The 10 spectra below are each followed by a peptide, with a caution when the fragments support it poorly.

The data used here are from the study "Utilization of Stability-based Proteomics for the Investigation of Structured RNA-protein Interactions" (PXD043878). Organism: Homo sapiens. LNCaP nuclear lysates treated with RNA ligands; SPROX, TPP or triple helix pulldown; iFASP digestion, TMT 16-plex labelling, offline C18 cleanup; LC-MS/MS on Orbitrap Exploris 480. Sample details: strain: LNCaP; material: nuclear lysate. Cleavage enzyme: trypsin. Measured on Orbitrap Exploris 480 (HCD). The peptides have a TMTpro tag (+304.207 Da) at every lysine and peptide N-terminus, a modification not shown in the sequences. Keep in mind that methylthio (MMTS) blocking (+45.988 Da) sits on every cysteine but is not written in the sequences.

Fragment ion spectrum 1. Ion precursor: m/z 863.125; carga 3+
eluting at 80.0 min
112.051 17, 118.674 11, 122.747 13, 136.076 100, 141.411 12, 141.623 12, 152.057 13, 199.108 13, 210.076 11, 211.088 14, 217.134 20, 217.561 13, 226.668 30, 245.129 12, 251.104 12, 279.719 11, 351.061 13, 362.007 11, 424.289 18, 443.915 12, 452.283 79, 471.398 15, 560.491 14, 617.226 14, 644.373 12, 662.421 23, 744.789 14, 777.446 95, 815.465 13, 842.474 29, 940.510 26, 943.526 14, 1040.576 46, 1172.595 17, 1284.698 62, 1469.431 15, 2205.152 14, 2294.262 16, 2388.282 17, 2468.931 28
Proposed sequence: FPLDYYSIPFPTPTTPLTGR
Confidence: very likely
Mods: only the fixed ones
Molecular formula: C118[13C]7H184N24[15N]2O33
Calculated monoisotopic mass: 2586.3695 Da
Explained intensity: 62%
Source protein: Ubiquitin-associated protein 2-like (UBAP2L, Q14157)
Location: 830-849
Species: Homo sapiens
Fragment matches: 136.076 (imm Y); 777.446 (b4); 452.283 (b1); 1284.698 (y12); 1040.576 (y10); 842.474 (y8); 940.510 (b5); 662.421 (b3); 217.134 (internal PF-CO); 424.289 (a1); 1172.595 (b7-H2O); 943.526 (y9); 199.108 (internal PT); 644.373 (y6); 245.129 (internal PF); 251.104 (internal YS)

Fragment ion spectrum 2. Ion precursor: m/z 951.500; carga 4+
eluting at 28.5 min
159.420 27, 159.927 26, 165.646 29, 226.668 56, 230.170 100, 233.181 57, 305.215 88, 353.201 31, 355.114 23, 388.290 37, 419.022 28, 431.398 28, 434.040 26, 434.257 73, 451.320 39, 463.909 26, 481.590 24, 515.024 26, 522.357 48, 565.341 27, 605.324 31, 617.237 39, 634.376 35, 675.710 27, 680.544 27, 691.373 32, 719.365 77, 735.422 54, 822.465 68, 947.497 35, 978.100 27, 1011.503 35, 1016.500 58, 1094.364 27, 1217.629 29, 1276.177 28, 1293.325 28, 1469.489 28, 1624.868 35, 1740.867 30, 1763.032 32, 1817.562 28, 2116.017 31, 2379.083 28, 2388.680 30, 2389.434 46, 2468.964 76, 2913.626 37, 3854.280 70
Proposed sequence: EGNNPAENGDAKTDQAQKAEGAGDAK
Confidence: very likely
Mods: only the fixed ones
Molecular formula: C134[13C]28H264N38[15N]8O57
Calculated monoisotopic mass: 3801.9876 Da
Explained intensity: 28%
Source protein: Non-histone chromosomal protein HMG-17 (HMGN2, P05204)
Location: 65-90
Species: Homo sapiens
Fragment matches: 305.215 (tag ion); 719.365 (b4); 434.257 (b1); 822.465 (y6); 1016.500 (b7); 522.357 (y2); 451.320 (y1); 1011.503 (b14^2); 691.373 (a4); 605.324 (b3)

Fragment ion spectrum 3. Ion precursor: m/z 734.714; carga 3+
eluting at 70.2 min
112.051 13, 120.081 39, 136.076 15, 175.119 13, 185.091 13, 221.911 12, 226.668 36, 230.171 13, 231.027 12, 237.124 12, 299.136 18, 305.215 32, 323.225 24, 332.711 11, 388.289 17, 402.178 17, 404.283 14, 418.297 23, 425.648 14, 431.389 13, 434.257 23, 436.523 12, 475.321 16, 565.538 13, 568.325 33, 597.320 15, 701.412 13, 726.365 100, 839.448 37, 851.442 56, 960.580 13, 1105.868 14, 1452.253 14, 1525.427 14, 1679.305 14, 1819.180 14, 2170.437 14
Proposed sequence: EYEIPSNLTPADVFFR
Confidence: very likely
Mods: only the fixed ones
Molecular formula: C96[13C]7H153N21[15N]2O30
Calculated monoisotopic mass: 2201.1329 Da
Explained intensity: 51%
Source protein: Nuclear pore complex protein Nup133 (NUP133, Q8WUM0)
Location: 676-691
Species: Homo sapiens
Fragment matches: 726.365 (b3); 851.442 (y7); 120.081 (imm F); 839.448 (b4); 568.325 (y4); 305.215 (tag ion); 434.257 (b1); 299.136 (internal PSN); 597.320 (b2); 136.076 (imm Y); 185.091 (internal PS); 175.119 (y1)

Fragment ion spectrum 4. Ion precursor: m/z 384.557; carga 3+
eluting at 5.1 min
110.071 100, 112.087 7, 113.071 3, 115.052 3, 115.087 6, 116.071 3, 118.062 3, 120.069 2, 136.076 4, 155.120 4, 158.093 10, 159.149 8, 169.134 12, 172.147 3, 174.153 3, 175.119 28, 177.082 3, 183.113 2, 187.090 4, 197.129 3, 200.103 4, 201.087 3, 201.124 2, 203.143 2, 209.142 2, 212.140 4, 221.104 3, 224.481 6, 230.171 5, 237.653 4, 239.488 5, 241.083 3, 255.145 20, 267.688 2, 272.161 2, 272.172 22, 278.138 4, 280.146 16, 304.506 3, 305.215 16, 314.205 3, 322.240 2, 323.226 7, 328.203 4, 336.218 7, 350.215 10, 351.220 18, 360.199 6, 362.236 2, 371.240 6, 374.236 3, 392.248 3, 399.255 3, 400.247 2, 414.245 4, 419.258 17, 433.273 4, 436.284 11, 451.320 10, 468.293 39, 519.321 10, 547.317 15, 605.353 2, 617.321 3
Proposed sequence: NQHPVPR
Confidence: near certain
Mods: only the fixed ones
Molecular formula: C44[13C]7H83N15[15N]2O13
Calculated monoisotopic mass: 1150.6532 Da
Explained intensity: 58%
Source protein: Transforming acidic coiled-coil-containing protein 2 (TACC2, O95359)
Location: 2591-2597
Species: Homo sapiens
Fragment matches: 110.071 (imm H); 468.293 (y4); 175.119 (y1); 272.172 (y2); 255.145 (y2-NH3); 419.258 (b1); 305.215 (tag ion); 547.317 (b2); 169.134 (internal PV-CO); 519.321 (a2); 158.093 (y1-NH3); 112.087 (imm R-NH3); 371.240 (y3); 197.129 (internal PV); 605.353 (y5)

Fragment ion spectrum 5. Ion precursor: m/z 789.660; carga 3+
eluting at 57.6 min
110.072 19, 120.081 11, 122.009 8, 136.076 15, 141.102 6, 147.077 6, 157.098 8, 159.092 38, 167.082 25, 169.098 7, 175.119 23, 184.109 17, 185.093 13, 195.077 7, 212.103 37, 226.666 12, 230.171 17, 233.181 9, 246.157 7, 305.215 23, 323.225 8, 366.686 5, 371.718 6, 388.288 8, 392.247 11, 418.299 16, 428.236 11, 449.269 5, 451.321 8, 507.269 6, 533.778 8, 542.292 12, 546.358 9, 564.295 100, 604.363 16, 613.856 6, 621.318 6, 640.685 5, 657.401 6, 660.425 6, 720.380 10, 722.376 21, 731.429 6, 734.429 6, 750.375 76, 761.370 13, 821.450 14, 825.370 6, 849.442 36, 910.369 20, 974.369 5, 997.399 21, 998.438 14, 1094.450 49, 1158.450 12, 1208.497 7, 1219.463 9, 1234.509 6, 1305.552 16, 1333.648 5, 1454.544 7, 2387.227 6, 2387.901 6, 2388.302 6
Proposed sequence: SGDWVCPNPSCGNM(ox)NFAR
Confidence: near certain
Mods: oxidation on M14
Molecular formula: C91[13C]7H148N26[15N]2O30S5
Calculated monoisotopic mass: 2365.9695 Da
Explained intensity: 57%
Source protein: TATA-binding protein-associated factor 2N (TAF15, Q92804)
Location: 355-372
Species: Homo sapiens
Fragment matches: 564.295 (b3); 750.375 (b4); 1094.450 (y10-CH4SO); 159.092 (imm W); 849.442 (b5); 175.119 (y1); 305.215 (tag ion); 722.376 (a4); 997.399 (y9-CH4SO); 910.369 (y8-CH4SO); 1305.552 (y12-CH4SO); 998.438 (b6); 821.450 (a5); 761.370 (y7-CH4SO); 1158.450 (y10); 392.247 (b1); 120.081 (imm F); 1208.497 (y11-CH4SO); 246.157 (y2); 1454.544 (y13-CH4SO); 507.269 (y4); 825.370 (y7); 974.369 (y8); 449.269 (b2)

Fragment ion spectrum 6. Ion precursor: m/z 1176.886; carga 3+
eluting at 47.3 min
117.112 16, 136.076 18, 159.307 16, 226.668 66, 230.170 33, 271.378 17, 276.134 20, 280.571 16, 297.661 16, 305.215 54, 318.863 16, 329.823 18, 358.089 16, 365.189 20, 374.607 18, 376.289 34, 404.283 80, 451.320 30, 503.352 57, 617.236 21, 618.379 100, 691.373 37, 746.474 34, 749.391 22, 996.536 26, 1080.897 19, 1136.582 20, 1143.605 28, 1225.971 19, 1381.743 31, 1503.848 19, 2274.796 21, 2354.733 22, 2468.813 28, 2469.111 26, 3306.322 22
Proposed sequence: VVDYSQFQESDDADEDYGRDSGPPTK
Confidence: very likely
Mods: only the fixed ones
Molecular formula: C139[13C]14H228N34[15N]4O57
Calculated monoisotopic mass: 3527.6462 Da
Explained intensity: 52%
Source protein: Nuclear ubiquitous casein and cyclin-dependent kinase substrate 1 (NUCKS1, Q9H1E3)
Location: 10-35
Species: Homo sapiens
Fragment matches: 618.379 (b3); 404.283 (b1); 503.352 (b2); 305.215 (tag ion); 691.373 (y10^2); 746.474 (y4); 376.289 (a1); 1381.743 (y10); 451.320 (y1); 1143.605 (b7); 996.536 (b6); 276.134 (internal QF); 136.076 (imm Y)

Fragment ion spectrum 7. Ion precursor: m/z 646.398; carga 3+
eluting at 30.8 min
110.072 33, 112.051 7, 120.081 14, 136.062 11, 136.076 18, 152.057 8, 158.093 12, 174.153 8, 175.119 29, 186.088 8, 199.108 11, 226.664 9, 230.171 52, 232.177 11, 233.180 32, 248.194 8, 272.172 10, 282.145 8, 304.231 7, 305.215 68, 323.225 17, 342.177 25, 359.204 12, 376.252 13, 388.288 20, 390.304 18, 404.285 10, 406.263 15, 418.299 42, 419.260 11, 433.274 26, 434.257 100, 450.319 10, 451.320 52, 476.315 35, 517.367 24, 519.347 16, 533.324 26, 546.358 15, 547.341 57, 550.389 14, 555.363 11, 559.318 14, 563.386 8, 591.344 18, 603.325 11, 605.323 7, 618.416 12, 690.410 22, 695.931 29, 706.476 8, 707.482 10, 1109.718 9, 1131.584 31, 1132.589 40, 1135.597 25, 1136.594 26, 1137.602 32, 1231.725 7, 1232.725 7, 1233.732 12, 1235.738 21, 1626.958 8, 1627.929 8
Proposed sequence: ELPPSPEKK
Confidence: very likely
Mods: only the fixed ones
Molecular formula: C70[13C]21H152N14[15N]6O24
Calculated monoisotopic mass: 1936.1815 Da
Explained intensity: 29%
Source protein: Microtubule-associated protein 4 (MAP4, P27816)
Location: 692-700
Species: Homo sapiens
Fragment matches: 434.257 (b1); 305.215 (tag ion); 547.341 (b2); 451.320 (y1); 695.931 (y7^2); 519.347 (a2); 406.263 (a1); 546.358 (y4-H2O^2); 555.363 (y4^2); 1109.718 (y4); 282.145 (internal PPS)

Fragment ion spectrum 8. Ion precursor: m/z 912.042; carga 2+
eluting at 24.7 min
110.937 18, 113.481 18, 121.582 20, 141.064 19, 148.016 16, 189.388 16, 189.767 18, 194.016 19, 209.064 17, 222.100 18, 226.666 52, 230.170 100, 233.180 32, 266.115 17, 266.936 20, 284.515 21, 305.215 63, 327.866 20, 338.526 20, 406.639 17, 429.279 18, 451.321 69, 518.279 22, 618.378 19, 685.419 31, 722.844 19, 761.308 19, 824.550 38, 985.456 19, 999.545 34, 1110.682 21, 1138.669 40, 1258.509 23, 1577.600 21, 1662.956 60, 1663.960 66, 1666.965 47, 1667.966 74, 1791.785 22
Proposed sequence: SKGQESFK
Confidence: likely
Fragment matches: 451.321 (y1); 305.215 (tag ion); 1138.669 (b5); 824.550 (b2); 999.545 (y6); 685.419 (y3); 1110.682 (a5)

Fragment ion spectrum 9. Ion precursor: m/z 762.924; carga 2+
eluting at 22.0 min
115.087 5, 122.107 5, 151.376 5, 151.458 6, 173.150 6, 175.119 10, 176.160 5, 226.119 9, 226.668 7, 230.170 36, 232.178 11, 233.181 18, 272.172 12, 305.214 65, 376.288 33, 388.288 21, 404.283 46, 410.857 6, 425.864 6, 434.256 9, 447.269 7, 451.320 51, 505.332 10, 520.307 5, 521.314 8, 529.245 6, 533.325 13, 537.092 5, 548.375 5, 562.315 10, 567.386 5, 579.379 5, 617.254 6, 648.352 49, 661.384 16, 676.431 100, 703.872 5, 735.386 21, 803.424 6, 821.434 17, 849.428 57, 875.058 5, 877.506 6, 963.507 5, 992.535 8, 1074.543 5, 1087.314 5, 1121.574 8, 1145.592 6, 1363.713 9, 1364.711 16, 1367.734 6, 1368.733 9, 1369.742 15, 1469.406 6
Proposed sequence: VEDSNPQK
Confidence: near certain
Mods: only the fixed ones
Molecular formula: C53[13C]14H111N13[15N]4O22
Calculated monoisotopic mass: 1523.8441 Da
Explained intensity: 60%
Source protein: Thymocyte nuclear protein 1 (THYN1, Q9P016)
Location: 35-42
Species: Homo sapiens
Fragment matches: 676.431 (y3); 305.214 (tag ion); 849.428 (b5); 451.320 (y1); 648.352 (b3); 404.283 (b1); 376.288 (a1); 735.386 (b4); 821.434 (a5); 533.325 (b2); 505.332 (a2); 226.119 (internal PQ); 992.535 (y6); 1121.574 (y7); 877.506 (y5); 579.379 (y2); 1074.543 (b7)

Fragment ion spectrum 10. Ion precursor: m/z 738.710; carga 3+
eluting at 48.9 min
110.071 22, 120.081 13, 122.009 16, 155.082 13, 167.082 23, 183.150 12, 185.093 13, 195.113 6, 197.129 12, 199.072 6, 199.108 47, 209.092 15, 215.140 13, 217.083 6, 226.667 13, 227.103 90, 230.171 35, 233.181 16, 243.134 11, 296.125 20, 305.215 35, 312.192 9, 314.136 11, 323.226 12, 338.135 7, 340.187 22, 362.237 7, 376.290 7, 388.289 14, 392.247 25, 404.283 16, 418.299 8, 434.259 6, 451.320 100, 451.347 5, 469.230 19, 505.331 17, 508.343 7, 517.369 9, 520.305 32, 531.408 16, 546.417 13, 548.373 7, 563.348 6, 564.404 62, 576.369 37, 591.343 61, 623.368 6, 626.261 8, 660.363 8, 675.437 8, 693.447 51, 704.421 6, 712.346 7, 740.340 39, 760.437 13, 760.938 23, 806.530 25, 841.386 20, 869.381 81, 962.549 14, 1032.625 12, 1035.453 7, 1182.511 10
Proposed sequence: SQACEPSEPEIEIK
Confidence: near certain
Mods: only the fixed ones
Molecular formula: C82[13C]14H158N18[15N]4O32S2
Calculated monoisotopic mass: 2213.1205 Da
Explained intensity: 50%
Source protein: DNA (cytosine-5)-methyltransferase 1 (DNMT1, P26358)
Location: 1122-1135
Species: Homo sapiens
Fragment matches: 451.320 (y1); 869.381 (b5); 564.404 (y2); 591.343 (b3); 693.447 (y3); 740.340 (b4); 305.215 (tag ion); 520.305 (b2); 806.530 (y4); 392.247 (b1); 340.187 (internal PEI); 841.386 (a5); 296.125 (internal EPS-H2O); 469.230 (internal EPEI); 1032.625 (y6); 314.136 (internal EPS); 1182.511 (b8); 675.437 (y3-H2O); 712.346 (a4); 1035.453 (b7-H2O); 563.348 (a3)